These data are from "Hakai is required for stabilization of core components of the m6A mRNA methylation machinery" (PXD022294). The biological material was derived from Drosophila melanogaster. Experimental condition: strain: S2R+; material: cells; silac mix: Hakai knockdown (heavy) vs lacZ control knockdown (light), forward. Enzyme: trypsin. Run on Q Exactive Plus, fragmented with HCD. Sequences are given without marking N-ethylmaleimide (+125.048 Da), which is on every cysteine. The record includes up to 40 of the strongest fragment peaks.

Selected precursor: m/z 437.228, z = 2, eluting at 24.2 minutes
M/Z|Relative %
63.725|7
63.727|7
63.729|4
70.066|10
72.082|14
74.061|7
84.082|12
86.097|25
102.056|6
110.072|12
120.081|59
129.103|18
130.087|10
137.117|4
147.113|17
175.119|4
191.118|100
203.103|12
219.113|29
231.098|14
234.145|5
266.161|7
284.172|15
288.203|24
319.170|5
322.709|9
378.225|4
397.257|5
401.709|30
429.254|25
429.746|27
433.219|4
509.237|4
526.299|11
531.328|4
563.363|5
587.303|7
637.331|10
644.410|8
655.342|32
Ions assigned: 84.082 [imm(K-NH3)], 86.097 [imm(L/I)], 102.056 [imm(E)], 110.072 [imm(H)], 120.081 [imm(F)], 129.103 [y1-H2O], 130.087 [y1-NH3], 147.113 [y1], 191.118 [a2], 219.113 [b2], 266.161 [y2-H2O], 284.172 [y2], 319.170 [y5-H2O 2+], 397.257 [y3], 401.709 [y6 2+], 509.237 [internal-EEIH], 526.299 [y4], 637.331 [y5-H2O], 655.342 [y5]
Peptide call: AFEEIHK
Certainty: secure, 99%
Other possibilities: none
Elemental formula: C40H60N10O12 | Intensity explained: 67% | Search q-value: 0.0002 | Source protein: RE12073p (Trabd, Q9VG01) | Residues: 352-358 | Taxon: Drosophila melanogaster | Neutral mass: 872.441 Da | Order not fixed by the main ion series: none